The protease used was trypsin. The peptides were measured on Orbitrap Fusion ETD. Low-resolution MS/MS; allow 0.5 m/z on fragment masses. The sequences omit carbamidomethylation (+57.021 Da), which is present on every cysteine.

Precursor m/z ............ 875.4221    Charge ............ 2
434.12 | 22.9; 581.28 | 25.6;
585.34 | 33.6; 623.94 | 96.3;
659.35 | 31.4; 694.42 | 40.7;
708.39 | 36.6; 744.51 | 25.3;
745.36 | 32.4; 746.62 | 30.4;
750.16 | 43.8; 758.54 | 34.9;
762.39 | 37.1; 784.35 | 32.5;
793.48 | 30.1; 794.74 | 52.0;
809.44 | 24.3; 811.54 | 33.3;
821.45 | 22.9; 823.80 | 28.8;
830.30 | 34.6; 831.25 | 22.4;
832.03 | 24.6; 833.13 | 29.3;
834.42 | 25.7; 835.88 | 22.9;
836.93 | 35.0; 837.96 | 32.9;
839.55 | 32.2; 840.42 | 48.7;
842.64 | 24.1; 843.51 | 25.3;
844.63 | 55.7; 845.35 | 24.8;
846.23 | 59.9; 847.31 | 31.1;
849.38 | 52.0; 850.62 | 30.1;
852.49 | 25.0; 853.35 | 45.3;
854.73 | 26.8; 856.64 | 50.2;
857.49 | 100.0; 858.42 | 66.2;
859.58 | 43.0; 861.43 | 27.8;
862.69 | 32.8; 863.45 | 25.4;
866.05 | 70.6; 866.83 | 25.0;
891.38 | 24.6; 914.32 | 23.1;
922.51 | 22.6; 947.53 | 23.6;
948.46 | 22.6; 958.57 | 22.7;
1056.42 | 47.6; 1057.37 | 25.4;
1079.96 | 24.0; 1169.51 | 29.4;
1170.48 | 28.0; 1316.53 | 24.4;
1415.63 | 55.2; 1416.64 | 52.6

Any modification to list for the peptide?
Modifications to report: none.

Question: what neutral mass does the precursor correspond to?
By the relation M = (m/z − 1.00728) × 2, M is 1748.830 Da.

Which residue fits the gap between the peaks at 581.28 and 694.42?
A gap of 113.14 fits leucine or isoleucine (L/I), residue mass 113.08.

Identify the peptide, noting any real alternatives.
AWMDGSHRDIFVTSK
Confidence in the match: 99%

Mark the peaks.
434.12 y4+
581.28 y5+
623.94 y11++
694.42 y6+
809.44 y7+
947.53 y8-H2O+
1056.42 b9+
1057.37 b9+ isotope
1169.51 b10+
1316.53 b11+
1415.63 b12+
1416.64 b12+ isotope